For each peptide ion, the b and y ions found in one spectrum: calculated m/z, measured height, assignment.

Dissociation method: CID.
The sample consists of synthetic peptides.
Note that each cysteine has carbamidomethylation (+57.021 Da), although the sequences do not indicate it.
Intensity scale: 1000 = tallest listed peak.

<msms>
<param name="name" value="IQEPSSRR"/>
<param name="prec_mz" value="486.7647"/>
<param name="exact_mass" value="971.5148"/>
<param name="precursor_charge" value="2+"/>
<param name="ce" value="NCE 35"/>
<MZ>175.119 242.150 301.672 331.220 366.193 371.193 418.252 430.223 468.245 555.277 602.337 642.309 731.379 798.410</MZ>
<relInt>625 333 1000 292 167 250 83 292 625 208 458 83 167 333</relInt>
<label>"y(1)" "b(2)" "y(5)++" "y(2)" "y(6)++" "b(3)" "y(3)" "y(7)++" "b(4)" "b(5)" "y(5)" "b(6)" "y(6)" "b(7)"</label>
</msms>

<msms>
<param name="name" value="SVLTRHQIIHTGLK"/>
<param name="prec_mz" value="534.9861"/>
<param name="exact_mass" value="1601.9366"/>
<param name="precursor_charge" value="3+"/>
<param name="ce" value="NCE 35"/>
<MZ>159.113 187.108 347.703 411.733 418.266 455.279 468.275 523.809 524.817 555.325 557.341 593.346 601.859 643.870 652.383 668.409 672.381 694.399 708.925 728.923 781.493</MZ>
<relInt>60 40 10 90 20 30 120 40 40 30 20 30 30 30 220 90 40 50 1000 130 50</relInt>
<label>"y(3)++" "b(2)" "b(6)++" "b(7)++" "y(4)" "y(8)++" "b(8)++" "y(9)++" "b(9)++" "y(5)" "b(5)" "b(10)++" "y(10)++" "b(11)++" "y(11)++" "y(6)" "b(12)++" "b(6)" "y(12)++" "b(13)++" "y(7)"</label>
</msms>

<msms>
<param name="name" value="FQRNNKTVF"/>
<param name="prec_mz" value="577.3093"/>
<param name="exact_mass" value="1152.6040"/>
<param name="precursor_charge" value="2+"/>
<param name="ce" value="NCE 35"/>
<MZ>265.155 276.134 366.202 394.712 432.235 445.236 494.770 503.775 546.278 660.321 788.416 878.484 889.464</MZ>
<relInt>60 40 10 210 30 520 1000 110 40 90 410 30 70</relInt>
<label>"y(2)" "b(2)" "y(3)" "b(6)++" "b(3)" "b(7)++" "b(8)++" "y(8)++" "b(4)" "b(5)" "b(6)" "y(7)" "b(7)"</label>
</msms>

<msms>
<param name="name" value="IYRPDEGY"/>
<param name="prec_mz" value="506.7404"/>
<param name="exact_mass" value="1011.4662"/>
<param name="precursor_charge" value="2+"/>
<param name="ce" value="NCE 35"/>
<MZ>182.081 239.103 277.155 323.171 368.145 368.667 387.693 416.203 433.256 450.198 530.309 580.225 645.336 736.326 774.378 831.400 899.389</MZ>
<relInt>420 270 170 10 60 20 30 450 1000 20 10 880 190 720 510 810 180</relInt>
<label>"y(1)" "y(2)" "b(2)" "b(5)++" "y(3)" "y(6)++" "b(6)++" "b(7)++" "b(3)" "y(7)++" "b(4)" "y(5)" "b(5)" "y(6)" "b(6)" "b(7)" "y(7)"</label>
</msms>

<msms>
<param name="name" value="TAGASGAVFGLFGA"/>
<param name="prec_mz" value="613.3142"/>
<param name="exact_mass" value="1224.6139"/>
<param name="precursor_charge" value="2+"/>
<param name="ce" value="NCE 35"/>
<MZ>230.114 294.145 301.151 388.183 407.229 445.204 464.250 516.241 710.387 762.378 781.424 819.400 838.446 925.478 932.484 1079.552 1136.573</MZ>
<relInt>108 600 15 62 92 46 754 262 492 739 77 92 185 62 1000 631 31</relInt>
<label>"b(3)" "y(3)" "b(4)" "b(5)" "y(4)" "b(6)" "y(5)" "b(7)" "y(7)" "b(9)" "y(8)" "b(10)" "y(9)" "y(10)" "b(11)" "b(12)" "b(13)"</label>
</msms>

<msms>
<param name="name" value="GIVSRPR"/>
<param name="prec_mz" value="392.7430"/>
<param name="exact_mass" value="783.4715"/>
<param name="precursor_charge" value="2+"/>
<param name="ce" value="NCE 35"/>
<MZ>171.113 175.119 258.156 270.181 272.172 307.690 357.213 364.232 428.273 513.314 515.305 610.367 614.373</MZ>
<relInt>434 217 205 108 747 1000 108 193 84 482 747 145 699</relInt>
<label>"b(2)" "y(1)" "y(4)++" "b(3)" "y(2)" "y(5)++" "b(4)" "y(6)++" "y(3)" "b(5)" "y(4)" "b(6)" "y(5)"</label>
</msms>

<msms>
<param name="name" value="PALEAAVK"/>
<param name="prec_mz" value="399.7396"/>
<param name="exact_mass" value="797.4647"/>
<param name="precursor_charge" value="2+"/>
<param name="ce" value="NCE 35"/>
<MZ>147.113 169.097 246.181 282.181 315.695 317.218 351.213 388.255 411.224 482.261 517.298 553.298 630.382 652.366 701.419</MZ>
<relInt>130 340 40 80 20 40 10 200 60 40 240 120 1000 130 420</relInt>
<label>"y(1)" "b(2)" "y(2)" "b(3)" "y(6)++" "y(3)" "y(7)++" "y(4)" "b(4)" "b(5)" "y(5)" "b(6)" "y(6)" "b(7)" "y(7)"</label>
</msms>

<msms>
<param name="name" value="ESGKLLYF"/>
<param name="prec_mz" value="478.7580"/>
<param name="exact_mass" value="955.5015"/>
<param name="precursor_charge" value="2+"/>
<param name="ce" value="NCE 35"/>
<MZ>166.086 201.603 217.082 314.687 329.150 396.219 402.198 414.237 442.234 555.318 628.366 683.413 740.434 791.430</MZ>
<relInt>791 30 15 30 1000 164 15 30 134 269 60 15 60 179</relInt>
<label>"y(1)" "b(4)++" "b(2)" "b(6)++" "y(2)" "b(7)++" "b(4)" "y(7)++" "y(3)" "y(4)" "b(6)" "y(5)" "y(6)" "b(7)"</label>
</msms>

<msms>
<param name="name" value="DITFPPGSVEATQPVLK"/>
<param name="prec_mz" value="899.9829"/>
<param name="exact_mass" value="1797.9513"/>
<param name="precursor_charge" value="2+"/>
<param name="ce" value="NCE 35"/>
<MZ>330.166 456.318 477.234 574.287 661.869 685.424 728.361 735.404 756.461 785.927 815.393 842.469 885.504 914.462 984.572 1043.504 1071.604 1215.589 1225.679 1322.731 1343.648 1469.800 1652.853</MZ>
<relInt>20 50 20 20 1000 20 10 130 30 70 30 20 40 10 30 10 10 10 70 480 60 10 10</relInt>
<label>"b(3)" "y(4)" "b(4)" "b(5)" "y(13)++" "y(6)" "b(7)" "y(14)++" "y(7)" "y(15)++" "b(8)" "y(16)++" "y(8)" "b(9)" "y(9)" "b(10)" "y(10)" "b(12)" "y(12)" "y(13)" "b(13)" "y(14)" "b(16)"</label>
</msms>

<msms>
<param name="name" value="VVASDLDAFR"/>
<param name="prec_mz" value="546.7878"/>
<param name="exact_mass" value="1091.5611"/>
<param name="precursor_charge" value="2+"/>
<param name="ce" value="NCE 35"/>
<MZ>175.119 199.144 270.181 311.171 322.187 357.213 393.224 412.201 447.719 472.240 497.254 508.251 585.324 621.336 700.351 736.362 771.388 823.394 894.432 918.457 993.500</MZ>
<relInt>60 190 150 10 40 40 40 170 100 80 230 130 50 90 40 120 30 460 1000 70 30</relInt>
<label>"y(1)" "b(2)" "b(3)" "y(5)++" "y(2)" "b(4)" "y(3)" "y(7)++" "y(8)++" "b(5)" "y(9)++" "y(4)" "b(6)" "y(5)" "b(7)" "y(6)" "b(8)" "y(7)" "y(8)" "b(9)" "y(9)"</label>
</msms>

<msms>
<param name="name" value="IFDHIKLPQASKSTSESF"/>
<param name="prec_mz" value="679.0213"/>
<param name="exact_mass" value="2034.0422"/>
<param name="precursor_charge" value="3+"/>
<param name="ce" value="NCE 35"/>
<MZ>253.118 257.126 261.160 313.668 376.187 377.716 382.161 393.187 434.258 436.703 469.193 472.222 482.784 513.246 536.251 546.814 570.241 582.332 584.778 626.330 641.320 657.273 689.896 705.367 733.412 754.425 761.909 783.936 785.368 827.452 830.439 867.509 872.400 887.952 891.973 935.489 943.437 961.486 964.561 1071.495 1092.620 1163.657 1168.548 1250.689 1281.632 1409.727</MZ>
<relInt>170 100 40 20 60 30 20 10 30 10 140 30 50 120 50 120 40 270 530 300 420 200 30 160 80 120 350 80 70 180 450 350 220 1000 820 970 230 120 30 270 30 20 90 10 10 10</relInt>
<label>"y(2)" "b(4)++" "b(2)" "b(5)++" "b(3)" "b(6)++" "y(3)" "y(7)++" "b(7)++" "y(8)++" "y(4)" "y(9)++" "b(8)++" "b(4)" "y(10)++" "b(9)++" "y(5)" "b(10)++" "y(11)++" "b(5)" "y(12)++" "y(6)" "b(12)++" "y(13)++" "b(13)++" "b(6)" "y(14)++" "b(14)++" "y(7)" "b(15)++" "y(15)++" "b(7)" "y(8)" "y(16)++" "b(16)++" "b(17)++" "y(9)" "y(17)++" "b(8)" "y(10)" "b(9)" "b(10)" "y(11)" "b(11)" "y(12)" "y(13)"</label>
</msms>